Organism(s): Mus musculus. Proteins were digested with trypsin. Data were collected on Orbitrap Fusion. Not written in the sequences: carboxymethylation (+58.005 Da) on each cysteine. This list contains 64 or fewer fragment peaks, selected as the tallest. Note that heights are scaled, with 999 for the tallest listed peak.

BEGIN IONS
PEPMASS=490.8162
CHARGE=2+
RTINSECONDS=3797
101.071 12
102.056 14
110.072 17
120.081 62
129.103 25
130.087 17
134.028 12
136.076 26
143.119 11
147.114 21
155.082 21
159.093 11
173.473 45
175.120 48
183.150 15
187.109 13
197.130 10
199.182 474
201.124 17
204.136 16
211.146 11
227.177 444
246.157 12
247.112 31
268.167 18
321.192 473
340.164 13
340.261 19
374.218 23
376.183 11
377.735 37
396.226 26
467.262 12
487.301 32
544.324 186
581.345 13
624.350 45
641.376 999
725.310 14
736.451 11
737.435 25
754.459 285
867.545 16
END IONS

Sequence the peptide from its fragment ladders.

Since the precursor at m/z 490.8162 has charge 2+, its neutral mass is 979.618 Da.

Reading the y ions from the C-terminus, with water plus a proton (19.018) as the start:
y1 175.120: +156.102 = R
y2 246.157: +71.037 = A
y3 374.218: +128.061 = Q
y4 487.301: +113.083 = L/I
y5 544.324: +57.023 = G
y6 641.376: +97.052 = P
y7 754.459: +113.083 = L/I
y8 867.545: +113.086 = L/I
Beyond the last y ion, up to the whole peptide (MH+): 113.08 = L/I

Reading the b ions from the N-terminus, with a proton (1.007) as the start:
b2 227.177: +226.170 = tentatively L/I + L/I
b3 340.261: +113.084 = L/I

Matched to LILPGLQAR, 979.618 Da calc. The steps do not tell L from I, so the letters chosen there are not shown by the ladders.

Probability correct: 99%
Labelled peaks:
175.12: y1
246.16: y2
374.22: y3
487.30: y4
544.32: y5
641.38: y6
321.19: y6^2+
754.46: y7
377.74: y7^2+
867.55: y8
227.18: b2
340.26: b3
624.35: y6-17
737.44: y7-17
199.18: a2
155.08: PG internal
183.15: LP-28 internal
211.15: LP internal
268.17: LPG internal
396.23: PGLQ internal
467.26: PGLQA internal
101.07: imm Q